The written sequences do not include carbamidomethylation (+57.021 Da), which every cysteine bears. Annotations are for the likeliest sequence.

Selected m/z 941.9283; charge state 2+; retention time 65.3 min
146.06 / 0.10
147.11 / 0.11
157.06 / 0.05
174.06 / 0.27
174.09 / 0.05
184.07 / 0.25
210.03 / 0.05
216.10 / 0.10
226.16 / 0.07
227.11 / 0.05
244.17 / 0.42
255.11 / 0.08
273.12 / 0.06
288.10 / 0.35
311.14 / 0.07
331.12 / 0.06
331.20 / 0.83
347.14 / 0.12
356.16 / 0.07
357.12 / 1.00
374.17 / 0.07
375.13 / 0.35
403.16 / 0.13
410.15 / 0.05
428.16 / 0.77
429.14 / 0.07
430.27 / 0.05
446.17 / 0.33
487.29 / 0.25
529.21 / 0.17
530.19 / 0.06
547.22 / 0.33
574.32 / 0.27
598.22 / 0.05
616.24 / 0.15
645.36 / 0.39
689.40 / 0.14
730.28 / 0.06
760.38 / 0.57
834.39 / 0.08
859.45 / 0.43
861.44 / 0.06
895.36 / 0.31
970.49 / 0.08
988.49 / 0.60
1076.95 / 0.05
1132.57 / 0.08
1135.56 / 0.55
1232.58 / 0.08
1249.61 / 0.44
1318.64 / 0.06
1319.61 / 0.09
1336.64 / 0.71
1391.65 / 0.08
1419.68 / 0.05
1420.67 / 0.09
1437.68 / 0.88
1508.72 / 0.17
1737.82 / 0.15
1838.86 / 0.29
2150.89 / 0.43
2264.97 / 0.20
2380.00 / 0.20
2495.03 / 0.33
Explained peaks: 357.12 b3-18; 1437.68 y14; 331.20 y3; 428.16 b4-18; 1336.64 y13; 988.49 y10; 760.38 y8; 1135.56 y11; 1249.61 y12; 859.45 y9; 244.17 y2; 645.36 y7; 288.10 b2; 375.13 b3; 547.22 b5; 446.17 b4; 895.36 b8; 574.32 y6; 174.06 b1; 487.29 y5; 529.21 b5-18; 1508.72 y15; 616.24 b6-18; 347.14 a3; 147.11 y1; 216.10 int(ASG); 146.06 a1; 1319.61 y13-17; 1420.67 y14-17; 255.11 int(NSA-18); 970.49 y10-18; 1232.58 y12-17; 226.16 y2-18; 374.17 int(NSAT); 429.14 b4-17; 530.19 b5-17; 730.28 b7-18; 273.12 int(NSA); 1318.64 y13-18; 331.12 int(DASG); 1419.68 y14-18; 430.27 y4
Proposed peptides:
* [+42.0106]-MNSATSNFEVDASGVSPK, high, 99%
Modified residues: acetylation on the N-terminus | Precursor error: +0.3 ppm | Intensity explained: 80% | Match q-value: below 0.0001 | Protein match: NADP-dependent oxidoreductase domain-containing protein (SMACR_02438, A0A8S8ZTM0) | Species: Sordaria macrospora | Measured neutral mass: 1881.842 Da | Residues the ladder does not order: none

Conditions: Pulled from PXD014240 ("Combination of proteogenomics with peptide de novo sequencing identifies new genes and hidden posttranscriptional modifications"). organism=Sordaria macrospora. Conditions of this sample: strain: R19027 (wild type); genotype: wild type; genome: PRJNA391581; material: mycelium; time: 7 days; medium: BMM liquid medium; method: trypsin digestion, pH 8. For digestion, trypsin was used.